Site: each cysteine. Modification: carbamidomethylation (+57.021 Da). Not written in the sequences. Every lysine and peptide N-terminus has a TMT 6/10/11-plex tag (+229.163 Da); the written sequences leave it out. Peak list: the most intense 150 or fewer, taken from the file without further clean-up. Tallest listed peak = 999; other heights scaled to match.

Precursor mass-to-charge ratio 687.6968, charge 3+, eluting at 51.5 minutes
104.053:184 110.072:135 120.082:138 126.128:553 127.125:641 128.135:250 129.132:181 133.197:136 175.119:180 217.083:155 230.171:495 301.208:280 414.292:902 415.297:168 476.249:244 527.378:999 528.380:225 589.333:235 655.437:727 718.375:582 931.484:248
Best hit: ALLQTDQMNVELTAER
Estimated confidence: high, 99%
Not ruled out: none found
PTMs: only the fixed ones; Elemental formula: C84[13C]4H150N23[15N]O30S; Mass error: -4.3 ppm; Explained intensity: 95%; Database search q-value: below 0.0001; Observed mass: 2060.069 Da; Order not shown by the fragments: T5-M8, N9-V10, T13-E15
Peak annotations:
- 104.053: M immonium
- 126.128: reporter ion
- 127.125: reporter ion
- 128.135: reporter ion
- 129.132: reporter ion
- 175.119: y1
- 217.083: TD internal
- 230.171: intact tag
- 301.208: b1
- 414.292: b2
- 415.297: b2 13C
- 476.249: y4
- 527.378: b3
- 528.380: b3 13C
- 589.333: y5
- 655.437: b4
- 718.375: y6
- 931.484: y8

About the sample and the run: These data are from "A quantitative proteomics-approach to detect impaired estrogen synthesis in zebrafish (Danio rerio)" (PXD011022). Sample source (organism): Danio rerio. Sample details: material: testis; time: 21 days exposure. Proteins were cut into peptides with trypsin. MS instrument: Q Exactive.